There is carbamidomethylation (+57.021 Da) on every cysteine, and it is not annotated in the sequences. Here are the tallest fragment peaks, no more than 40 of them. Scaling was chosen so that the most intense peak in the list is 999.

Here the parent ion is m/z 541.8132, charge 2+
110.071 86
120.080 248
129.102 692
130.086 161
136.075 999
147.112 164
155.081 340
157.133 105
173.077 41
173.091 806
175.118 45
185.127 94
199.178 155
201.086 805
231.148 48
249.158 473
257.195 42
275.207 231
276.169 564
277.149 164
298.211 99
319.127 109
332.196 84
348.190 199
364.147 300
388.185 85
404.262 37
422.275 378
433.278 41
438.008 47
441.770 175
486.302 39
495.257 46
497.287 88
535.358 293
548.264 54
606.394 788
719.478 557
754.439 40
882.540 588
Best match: AEYLAIFKK
Probability: 99%
PTMs: none; Theoretical neutral mass: 1081.6172 Da; Error: -4.9 ppm; Matched intensity: 83%; Bond coverage: 7 of 8; Measured neutral mass: 1081.612 Da; Residues whose order the peaks leave open: A1-E2
Matched peaks:
147.112 y1
275.207 y2
422.275 y3
535.358 y4
606.394 y5
719.478 y6
882.540 y7
441.770 y7^2+
201.086 b2
364.147 b3
548.264 b5
129.102 y1-H2O
130.086 y1-NH3
257.195 y2-H2O
404.262 y3-H2O
497.287 y8-H2O^2+
173.091 a2
157.133 internal LA-CO
185.127 internal LA
276.169 internal FK
298.211 internal LAI
332.196 internal AIF
348.190 internal YLA
120.080 immonium F
136.075 immonium Y

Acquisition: Sample origin: Homo sapiens. Precursor fragmentation: HCD.